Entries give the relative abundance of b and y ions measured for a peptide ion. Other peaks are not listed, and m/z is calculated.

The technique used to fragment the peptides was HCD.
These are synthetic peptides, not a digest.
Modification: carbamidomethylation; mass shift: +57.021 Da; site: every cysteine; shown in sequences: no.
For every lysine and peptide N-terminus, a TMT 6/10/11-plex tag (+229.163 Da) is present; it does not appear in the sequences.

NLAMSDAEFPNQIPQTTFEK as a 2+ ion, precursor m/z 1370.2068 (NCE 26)
<peaks>
344.213 <6> "b1"
376.276 <18> "y1"
457.297 <11> "b2"
505.318 <8> "y2"
528.334 <11> "b3"
652.387 <6> "y3"
659.375 <13> "b4"
746.407 <7> "b5"
753.434 <7> "y4"
854.482 <6> "y5"
861.434 <32> "b6"
932.471 <11> "b7"
1061.513 <27> "b8"
1079.593 <100> "y7"
1192.677 <4> "y8"
1208.582 <42> "b9"
1320.736 <4> "y9"
1531.832 <13> "y11"
1547.736 <4> "b12"
1660.820 <16> "b13"
</peaks>

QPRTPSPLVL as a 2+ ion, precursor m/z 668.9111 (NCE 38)
<peaks>
132.102 <5> "y1"
231.170 <20> "y2"
358.229 <51> "b1"
441.307 <7> "y4"
448.761 <18> "b6 2+"
490.300 <1> "y9 2+"
497.288 <18> "b7 2+"
553.830 <100> "b8 2+"
603.364 <52> "b9 2+"
611.383 <3> "b3"
625.392 <3> "y6"
712.430 <3> "b4"
896.515 <8> "b6"
979.594 <25> "y9"
1106.652 <14> "b8"
1205.720 <1> "b9"
</peaks>

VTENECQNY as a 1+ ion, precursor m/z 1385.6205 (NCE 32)
<peaks>
329.239 <65> "b1"
430.286 <42> "b2"
559.329 <71> "b3"
584.213 <3> "y4"
673.372 <64> "b4"
802.414 <100> "b5"
962.445 <67> "b6"
1057.389 <3> "y8"
1090.504 <59> "b7"
1204.547 <61> "b8"
</peaks>

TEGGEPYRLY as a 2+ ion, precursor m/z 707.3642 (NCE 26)
<peaks>
182.081 <1> "y1"
295.165 <4> "y2"
331.218 <8> "b1"
451.266 <3> "y3"
460.260 <16> "b2"
517.282 <4> "b3"
560.285 <46> "b8 2+"
574.303 <3> "b4"
616.827 <32> "b9 2+"
703.346 <100> "b5"
711.382 <73> "y5"
800.399 <2> "b6"
897.446 <3> "y7"
954.468 <25> "y8"
963.462 <8> "b7"
1083.510 <14> "y9"
</peaks>

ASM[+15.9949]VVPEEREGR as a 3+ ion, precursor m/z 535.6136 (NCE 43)
<peaks>
175.119 <49> "y1"
232.140 <48> "y2"
259.146 <35> "y4 2+"
301.207 <21> "b1"
323.667 <100> "y5 2+"
361.183 <18> "y3"
388.239 <36> "b2"
436.715 <63> "y7 2+"
486.249 <20> "y8 2+"
517.284 <5> "y4"
535.275 <62> "b3"
535.783 <18> "y9 2+"
634.343 <23> "b4"
646.327 <7> "y5"
687.350 <3> "b10 2+"
775.369 <4> "y6"
872.422 <40> "y7"
971.490 <6> "y8"
</peaks>

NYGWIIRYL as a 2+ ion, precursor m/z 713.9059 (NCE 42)
<peaks>
132.102 <2> "y1"
295.165 <15> "y2"
344.213 <49> "b1"
451.266 <12> "y3"
507.276 <23> "b2"
564.298 <65> "b3"
566.827 <20> "b7 2+"
677.434 <5> "y5"
750.377 <100> "b4"
863.461 <48> "b5"
920.535 <12> "y7"
976.545 <10> "b6"
1083.599 <11> "y8"
</peaks>

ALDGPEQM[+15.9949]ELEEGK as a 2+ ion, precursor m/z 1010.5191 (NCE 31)
<peaks>
301.207 <11> "b1"
414.291 <16> "b2"
433.297 <16> "y2"
529.318 <100> "b3"
562.340 <11> "y3"
586.340 <5> "b4"
691.382 <11> "y4"
804.466 <5> "y5"
812.435 <5> "b6"
933.509 <5> "y6"
940.494 <5> "b7"
1491.720 <32> "y11"
</peaks>

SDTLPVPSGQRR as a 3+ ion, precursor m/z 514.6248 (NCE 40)
<peaks>
175.119 <29> "y1"
258.654 <1> "y4 2+"
302.170 <1> "y5 2+"
317.202 <3> "b1"
350.696 <29> "y6 2+"
400.230 <1> "y7 2+"
432.229 <28> "b2"
448.757 <9> "y8 2+"
516.300 <3> "y4"
533.277 <75> "b3"
555.823 <5> "y10 2+"
603.332 <7> "y5"
613.336 <1> "y11 2+"
646.361 <100> "b4"
700.385 <32> "y6"
743.414 <7> "b5"
799.453 <2> "y7"
842.482 <6> "b6"
896.506 <6> "y8"
</peaks>

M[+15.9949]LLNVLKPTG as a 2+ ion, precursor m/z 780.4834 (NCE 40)
<peaks>
177.087 <7> "y2"
274.140 <46> "y3"
377.206 <61> "b1"
490.290 <25> "b2"
603.374 <14> "b3"
631.398 <100> "y4"
643.917 <9> "b7 2+"
692.444 <2> "b8 2+"
717.417 <27> "b4"
744.482 <42> "y5"
816.485 <10> "b5"
843.550 <16> "y6"
929.569 <7> "b6"
957.593 <16> "y7"
1070.677 <10> "y8"
1183.761 <6> "y9"
</peaks>

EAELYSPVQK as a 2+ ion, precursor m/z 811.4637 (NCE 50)
<peaks>
359.213 <69> "b1"
376.276 <17> "y1"
430.250 <46> "b2"
504.334 <12> "y2"
559.292 <100> "b3"
603.403 <3> "y3"
672.377 <27> "b4"
700.456 <6> "y4"
787.488 <2> "y5"
835.440 <6> "b5"
922.472 <3> "b6"
</peaks>

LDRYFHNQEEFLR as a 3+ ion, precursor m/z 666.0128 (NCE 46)
<peaks>
175.119 <100> "y1"
288.203 <12> "y2"
307.695 <14> "b3 2+"
343.254 <14> "b1"
389.226 <3> "b4 2+"
435.271 <21> "y3"
458.281 <32> "b2"
462.761 <7> "b5 2+"
531.290 <19> "b6 2+"
536.762 <3> "y8 2+"
564.314 <18> "y4"
588.312 <26> "b7 2+"
614.382 <5> "b3"
652.341 <14> "b8 2+"
693.357 <8> "y5"
716.862 <16> "b9 2+"
769.879 <4> "y11 2+"
781.383 <6> "b10 2+"
821.415 <7> "y6"
924.514 <3> "b5"
935.458 <16> "y7"
1061.573 <2> "b6"
1072.517 <8> "y8"
1175.616 <2> "b7"
1219.585 <3> "y9"
</peaks>

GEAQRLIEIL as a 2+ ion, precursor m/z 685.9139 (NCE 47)
<peaks>
132.102 <11> "y1"
245.186 <11> "y2"
287.192 <20> "b1"
386.219 <74> "b5 2+"
416.234 <84> "b2"
442.761 <13> "b6 2+"
487.271 <100> "b3"
499.303 <13> "b7 2+"
563.825 <21> "b8 2+"
615.330 <56> "b4"
756.498 <4> "y6"
771.431 <4> "b5"
884.556 <4> "y7"
955.594 <16> "y8"
1126.642 <3> "b8"
</peaks>

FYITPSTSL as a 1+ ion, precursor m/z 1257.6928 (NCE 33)
<peaks>
219.134 <2> "y2"
320.182 <2> "y3"
377.239 <51> "b1"
504.266 <16> "y5"
540.302 <100> "b2"
605.314 <7> "y6"
653.386 <89> "b3"
754.434 <86> "b4"
938.518 <5> "b6"
1039.566 <3> "b7"
1126.598 <3> "b8"
</peaks>

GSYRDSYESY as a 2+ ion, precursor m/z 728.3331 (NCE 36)
<peaks>
182.081 <61> "y1"
269.113 <55> "y2"
287.192 <12> "b1"
374.224 <23> "b2"
404.711 <92> "b5 2+"
448.227 <19> "b6 2+"
529.759 <16> "b7 2+"
537.287 <36> "b3"
594.280 <100> "b8 2+"
637.796 <41> "b9 2+"
895.447 <8> "b6"
919.379 <9> "y7"
1058.510 <7> "b7"
1082.443 <9> "y8"
1169.475 <13> "y9"
1187.553 <9> "b8"
</peaks>